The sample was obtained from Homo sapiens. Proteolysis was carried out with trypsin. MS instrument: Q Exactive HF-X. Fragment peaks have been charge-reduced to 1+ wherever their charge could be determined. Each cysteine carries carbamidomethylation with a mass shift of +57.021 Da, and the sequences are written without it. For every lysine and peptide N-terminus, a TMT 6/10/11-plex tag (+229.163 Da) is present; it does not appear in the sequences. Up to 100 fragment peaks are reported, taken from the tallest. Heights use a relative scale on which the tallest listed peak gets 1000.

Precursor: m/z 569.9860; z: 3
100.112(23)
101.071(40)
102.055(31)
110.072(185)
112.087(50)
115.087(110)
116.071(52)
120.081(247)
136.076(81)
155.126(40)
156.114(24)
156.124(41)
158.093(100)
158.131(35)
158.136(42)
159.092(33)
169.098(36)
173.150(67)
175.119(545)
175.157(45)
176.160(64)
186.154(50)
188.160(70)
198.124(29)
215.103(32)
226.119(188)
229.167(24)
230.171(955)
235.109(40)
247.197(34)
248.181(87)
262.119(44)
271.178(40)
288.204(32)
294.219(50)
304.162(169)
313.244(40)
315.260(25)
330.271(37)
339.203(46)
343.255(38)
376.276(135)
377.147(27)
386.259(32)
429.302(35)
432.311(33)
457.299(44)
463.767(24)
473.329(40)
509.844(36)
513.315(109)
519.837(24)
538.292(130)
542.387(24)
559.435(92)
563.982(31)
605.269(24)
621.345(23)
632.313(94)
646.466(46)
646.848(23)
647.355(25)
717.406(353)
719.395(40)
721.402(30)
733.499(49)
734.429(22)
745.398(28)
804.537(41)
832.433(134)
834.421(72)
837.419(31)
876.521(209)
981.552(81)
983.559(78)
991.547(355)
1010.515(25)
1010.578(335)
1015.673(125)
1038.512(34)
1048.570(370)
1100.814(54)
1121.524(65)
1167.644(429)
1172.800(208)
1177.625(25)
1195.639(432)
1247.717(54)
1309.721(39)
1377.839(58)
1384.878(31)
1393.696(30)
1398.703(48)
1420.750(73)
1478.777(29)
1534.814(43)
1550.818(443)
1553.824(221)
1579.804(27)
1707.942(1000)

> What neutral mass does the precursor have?
Applying (m/z − 1.00728) × 3 yields 1706.936 Da.

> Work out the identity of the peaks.
101.07 is imm. Q, 112.09 is imm. R-NH3, 120.08 is imm. F, 158.09 is y1-NH3, 175.12 is y1, 230.17 is tag ion, 271.18 is y2-NH3, 288.20 is y2, 294.22 is b1^2, 339.20 is int PQI, 513.32 is y4, 559.44 is a1, 563.98 is precursor-H2O^3, 646.47 is a2, 646.85 is b8^2, 647.36 is b8^2 13C, 717.41 is y6, 733.50 is a3, 832.43 is y7, 876.52 is b4, 991.55 is b5, 1048.57 is b6, 1121.52 is y10, 1167.64 is a7, 1177.63 is b7-H2O, 1195.64 is b7, 1420.75 is b9, 1707.94 is precursor

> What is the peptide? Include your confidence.
KSSDDGFPQIR 0.99

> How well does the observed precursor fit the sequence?
Since the calculated m/z is 569.9859, the error works out to +0.3 ppm.